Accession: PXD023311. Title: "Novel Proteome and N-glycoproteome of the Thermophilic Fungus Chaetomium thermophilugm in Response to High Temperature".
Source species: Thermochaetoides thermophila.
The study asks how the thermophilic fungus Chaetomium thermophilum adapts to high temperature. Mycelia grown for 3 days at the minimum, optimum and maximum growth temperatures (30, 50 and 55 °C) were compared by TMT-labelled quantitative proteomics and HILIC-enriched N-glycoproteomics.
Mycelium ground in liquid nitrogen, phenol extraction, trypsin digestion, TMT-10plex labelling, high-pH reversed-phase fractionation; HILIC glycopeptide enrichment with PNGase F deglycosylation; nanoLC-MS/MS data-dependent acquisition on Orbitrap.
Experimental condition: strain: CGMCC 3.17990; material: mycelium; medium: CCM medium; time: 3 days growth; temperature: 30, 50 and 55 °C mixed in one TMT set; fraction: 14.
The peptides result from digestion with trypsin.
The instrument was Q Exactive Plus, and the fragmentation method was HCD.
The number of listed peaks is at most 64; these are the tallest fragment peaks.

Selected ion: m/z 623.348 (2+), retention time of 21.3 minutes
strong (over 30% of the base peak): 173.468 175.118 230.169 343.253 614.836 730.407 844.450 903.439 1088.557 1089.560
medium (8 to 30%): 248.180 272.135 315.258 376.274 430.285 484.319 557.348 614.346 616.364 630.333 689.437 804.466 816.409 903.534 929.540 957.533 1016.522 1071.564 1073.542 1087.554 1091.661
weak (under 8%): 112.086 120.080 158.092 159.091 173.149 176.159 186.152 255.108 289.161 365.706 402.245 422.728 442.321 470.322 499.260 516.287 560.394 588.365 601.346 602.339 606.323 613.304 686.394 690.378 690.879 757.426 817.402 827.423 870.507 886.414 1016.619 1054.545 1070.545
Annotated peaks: [(175.12, "y1 +R"), (289.16, "y2 +N"), (402.25, "y3 +I"), (516.29, "y4 +N"), (630.33, "y5 +N"), (816.41, "y6 +W"), (903.44, "y7 +S"), (343.25, "b1 +(+229.16)-L"), (430.29, "b2 +S"), (616.36, "b3 +W"), (730.41, "b4 +N"), (844.45, "b5 +N"), (957.53, "b6 +I"), (158.09, "y1-NH3"), (272.14, "y2-NH3"), (499.26, "y4-NH3"), (613.30, "y5-NH3"), (886.41, "y7-NH3"), (827.42, "b5-NH3"), (1054.55, "b7-NH3"), (315.26, "a1"), (588.37, "a3"), (929.54, "a6"), (614.35, "parent-H2O++"), (614.84, "parent-NH3++"), (112.09, "immonium R-NH3"), (159.09, "immonium W"), (230.17, "intact tag")]
Interpretation: (+229.16)-LSWNNINR
Posterior probability: 99%
Close rivals: nothing close
PTMs: a TMT 6/10/11-plex tag on the N-terminus; Share of listed intensity explained: 54%; Bonds covered: 7 of 7; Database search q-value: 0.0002; Protein match: Alpha-mannosidase (CTHT_0067100, G0SGP6); Position in protein: 429-436; Protein's organism: Chaetomium thermophilum; Measured neutral mass: 1244.681 Da
Likely interfering peptide: (+229.16)-IVDEALK(+229.16), charge 2, m/z 623.39; its peaks: y1 376.27, b2 442.32, b3 557.35, y3 560.39, b4 686.39, y4 689.44, b5 757.43, y5 804.47, b6 870.51, y6 903.53